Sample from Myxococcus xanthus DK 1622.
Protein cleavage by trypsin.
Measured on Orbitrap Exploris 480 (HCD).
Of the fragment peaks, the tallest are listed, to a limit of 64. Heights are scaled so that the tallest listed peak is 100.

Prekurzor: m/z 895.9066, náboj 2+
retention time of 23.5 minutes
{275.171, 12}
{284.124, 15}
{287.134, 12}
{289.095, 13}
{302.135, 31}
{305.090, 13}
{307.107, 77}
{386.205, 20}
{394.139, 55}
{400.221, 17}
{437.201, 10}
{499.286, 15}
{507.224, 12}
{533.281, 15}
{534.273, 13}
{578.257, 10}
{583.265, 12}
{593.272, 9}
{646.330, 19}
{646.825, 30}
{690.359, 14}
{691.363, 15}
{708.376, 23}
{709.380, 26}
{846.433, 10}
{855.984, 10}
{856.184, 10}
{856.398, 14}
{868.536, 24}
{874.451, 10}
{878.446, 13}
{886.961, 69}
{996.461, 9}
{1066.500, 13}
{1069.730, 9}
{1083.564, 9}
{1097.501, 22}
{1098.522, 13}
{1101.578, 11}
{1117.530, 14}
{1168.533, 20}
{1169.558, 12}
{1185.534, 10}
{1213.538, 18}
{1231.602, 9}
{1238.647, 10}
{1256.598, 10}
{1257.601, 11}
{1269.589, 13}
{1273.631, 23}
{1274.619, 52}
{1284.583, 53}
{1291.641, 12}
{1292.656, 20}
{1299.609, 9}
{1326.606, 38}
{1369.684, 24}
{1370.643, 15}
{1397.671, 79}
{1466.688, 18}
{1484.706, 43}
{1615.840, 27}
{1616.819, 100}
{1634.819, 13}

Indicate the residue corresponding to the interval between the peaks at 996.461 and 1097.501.
The residue mass of threonine (T) is 101.048, which matches the gap of 101.040.

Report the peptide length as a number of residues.
It has 17 residues.

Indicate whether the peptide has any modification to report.
Yes, it bears carbamidomethylation on C15.

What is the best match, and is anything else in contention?
1. VSDYGTATRDFALSC[Carbamidomethyl]GA (99%)

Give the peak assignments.
284.124 → b3-H2O
289.095 → y3-H2O
302.135 → b3
305.090 → SC[Carbamidomethyl]G internal
307.107 → y3
394.139 → y4
507.224 → y5
578.257 → y6
996.461 → y9
1097.501 → y10
1168.533 → y11
1213.538 → b11
1256.598 → a12
1257.601 → a12 iso1
1269.589 → y12
1284.583 → b12
1326.606 → y13
1397.671 → b13
1466.688 → b14-H2O
1484.706 → b14

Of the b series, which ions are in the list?
b3, b11, b12, b13 and b14.

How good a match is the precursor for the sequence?
theoretical_mz=895.9043; error=+2.5 ppm.

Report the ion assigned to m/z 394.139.
m/z 394.139 represents y4, namely the last 4 residues (SCGA), charge 1+.